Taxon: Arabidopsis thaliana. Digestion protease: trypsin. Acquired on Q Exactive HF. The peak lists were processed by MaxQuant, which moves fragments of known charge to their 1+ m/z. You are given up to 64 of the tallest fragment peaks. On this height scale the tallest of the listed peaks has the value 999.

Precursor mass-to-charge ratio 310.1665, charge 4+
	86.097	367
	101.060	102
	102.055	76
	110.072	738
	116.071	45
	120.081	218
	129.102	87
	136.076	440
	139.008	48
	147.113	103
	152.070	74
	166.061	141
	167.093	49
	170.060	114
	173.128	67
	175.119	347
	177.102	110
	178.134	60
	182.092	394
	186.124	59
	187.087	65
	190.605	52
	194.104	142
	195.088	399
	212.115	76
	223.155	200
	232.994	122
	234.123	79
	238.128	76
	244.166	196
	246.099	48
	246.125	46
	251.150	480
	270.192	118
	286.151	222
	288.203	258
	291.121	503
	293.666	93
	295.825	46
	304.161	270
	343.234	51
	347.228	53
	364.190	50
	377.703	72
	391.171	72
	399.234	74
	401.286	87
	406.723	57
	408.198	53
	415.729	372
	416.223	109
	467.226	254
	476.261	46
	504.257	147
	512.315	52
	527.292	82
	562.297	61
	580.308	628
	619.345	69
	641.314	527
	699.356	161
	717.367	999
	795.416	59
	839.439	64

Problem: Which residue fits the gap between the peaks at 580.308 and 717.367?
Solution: Observed difference: 137.059. Matching residue: histidine (H). Residue mass: 137.059.

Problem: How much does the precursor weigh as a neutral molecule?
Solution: Subtract 1.00728 from the m/z and multiply the result by 4: 1236.637 Da.

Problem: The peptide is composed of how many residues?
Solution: 10 residues in total.

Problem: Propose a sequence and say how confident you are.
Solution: HGNVLHLYER 99%

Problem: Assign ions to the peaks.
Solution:
L/I immonium 86.10
E immonium 102.06
H immonium 110.07
Y immonium 136.08
a2 167.09
y1 175.12
b2 195.09
int LH-CO 223.16
int LH 251.15
y2-H2O 286.15
b3-H2O 291.12
y2 304.16
b7-NH3^2+ 377.70
b4-NH3 391.17
y6-H2O^2+ 406.72
b4 408.20
y6^2+ 415.73
y3 467.23
b5-NH3 504.26
y4-H2O 562.30
y4 580.31
b6-NH3 641.31
y5-H2O 699.36
y5 717.37

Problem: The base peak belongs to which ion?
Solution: You are looking at y5 at m/z 717.367, which corresponds to the last 5 residues (HLYER), charge 1+.

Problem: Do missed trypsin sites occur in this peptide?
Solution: None were missed.